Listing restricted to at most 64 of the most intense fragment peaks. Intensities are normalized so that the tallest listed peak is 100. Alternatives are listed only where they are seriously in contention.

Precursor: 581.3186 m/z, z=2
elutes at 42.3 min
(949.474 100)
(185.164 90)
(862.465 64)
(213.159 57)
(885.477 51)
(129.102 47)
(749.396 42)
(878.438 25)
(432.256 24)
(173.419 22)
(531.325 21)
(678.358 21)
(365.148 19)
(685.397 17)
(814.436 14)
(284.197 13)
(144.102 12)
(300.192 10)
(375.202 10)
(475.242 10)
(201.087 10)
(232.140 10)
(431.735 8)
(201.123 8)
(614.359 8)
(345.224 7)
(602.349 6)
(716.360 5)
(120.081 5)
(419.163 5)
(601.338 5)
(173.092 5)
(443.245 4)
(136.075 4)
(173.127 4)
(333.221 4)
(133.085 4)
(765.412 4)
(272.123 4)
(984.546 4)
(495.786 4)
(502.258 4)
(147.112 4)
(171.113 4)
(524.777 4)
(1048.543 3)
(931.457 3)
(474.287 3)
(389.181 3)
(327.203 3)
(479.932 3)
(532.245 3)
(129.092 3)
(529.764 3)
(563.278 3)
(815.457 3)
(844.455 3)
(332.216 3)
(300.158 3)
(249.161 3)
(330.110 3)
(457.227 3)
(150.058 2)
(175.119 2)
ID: LVAEAM(+15.99)VSLGR (0.99)
Mods: oxidation on M6
Formula: C49H88N14O16S
Monoisotopic mass: 1160.6223 Da
Mass error: +0.3 ppm
Matched intensity: 69%
Cleavages seen: 10 of 10
Protein: Pentraxin-related protein PTX3 (PTX3, P26022)
Taxon: Homo sapiens
Order not fixed by the main ion series: none
Marked peaks:
949.47,y9
185.16,a2
213.16,b2
885.48,y9-CH4SO
749.40,y7
878.44,y8
432.26,y4
531.33,y5
678.36,y6
685.40,y7-CH4SO
814.44,y8-CH4SO
284.20,b3
300.19,internal VSL
375.20,y7²⁺
475.24,y9²⁺
201.09,internal AE
232.14,y2
201.12,internal SL
614.36,y6-CH4SO
345.22,y3
173.09,internal AE-CO
443.25,y9-CH4SO²⁺
173.13,internal SL-CO
272.12,internal AEA
984.55,y10-CH4SO
171.11,internal VA
524.78,y10²⁺
1048.54,y10
931.46,y9-H2O
300.16,internal VAE
175.12,y1

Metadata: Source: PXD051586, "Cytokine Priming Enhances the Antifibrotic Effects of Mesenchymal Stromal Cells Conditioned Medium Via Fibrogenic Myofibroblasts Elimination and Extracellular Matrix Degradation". The specimen is from Homo sapiens. Sample conditions: strain: adipose-derived mesenchymal stromal cells; material: conditioned medium; treatment: none (resting); extract: proteins retained on 3 kDa filter. The protease here was trypsin. The instrument used was Orbitrap Fusion.